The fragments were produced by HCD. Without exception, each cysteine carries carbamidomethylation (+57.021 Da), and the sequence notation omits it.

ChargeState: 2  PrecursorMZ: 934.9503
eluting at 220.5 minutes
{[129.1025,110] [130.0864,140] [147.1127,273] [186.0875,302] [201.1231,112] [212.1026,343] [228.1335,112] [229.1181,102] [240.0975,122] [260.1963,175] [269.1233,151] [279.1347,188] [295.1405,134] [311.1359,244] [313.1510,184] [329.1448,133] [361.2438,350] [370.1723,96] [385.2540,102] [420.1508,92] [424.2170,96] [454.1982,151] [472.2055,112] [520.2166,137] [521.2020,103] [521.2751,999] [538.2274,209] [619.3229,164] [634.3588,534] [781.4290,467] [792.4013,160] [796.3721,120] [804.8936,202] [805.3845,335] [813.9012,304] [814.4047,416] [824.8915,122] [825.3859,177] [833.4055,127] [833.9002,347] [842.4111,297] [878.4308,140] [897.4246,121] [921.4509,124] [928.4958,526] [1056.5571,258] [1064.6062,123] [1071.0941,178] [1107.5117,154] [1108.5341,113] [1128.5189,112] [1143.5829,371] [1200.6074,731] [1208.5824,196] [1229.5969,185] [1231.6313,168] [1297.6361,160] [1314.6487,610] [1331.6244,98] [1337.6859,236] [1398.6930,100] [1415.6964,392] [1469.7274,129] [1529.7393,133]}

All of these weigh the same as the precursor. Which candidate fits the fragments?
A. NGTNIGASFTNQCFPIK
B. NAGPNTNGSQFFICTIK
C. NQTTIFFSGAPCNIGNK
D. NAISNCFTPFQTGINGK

Option B.

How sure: 0.99
Peaks accounted for: y1 147.11; y2 260.20; y3 361.24; y4 521.28; y5 634.36; y6 781.43; y7 928.50; y8 1056.56; y9 1143.58; y10 1200.61; y11 1314.65; y12 1415.70; y13 1529.74; y14++ 813.90; y15++ 842.41; b2 186.09; y1-H2O 129.10; y1-NH3 130.09; y14-H2O++ 804.89; y14-NH3++ 805.38; y15-H2O++ 833.41; y15-NH3++ 833.90; b6-NH3 538.23; internal PN 212.10; internal GPN 269.12; internal PNT-H2O 295.14; internal PNT 313.15; internal GPNT 370.17; y14++ M+1 814.40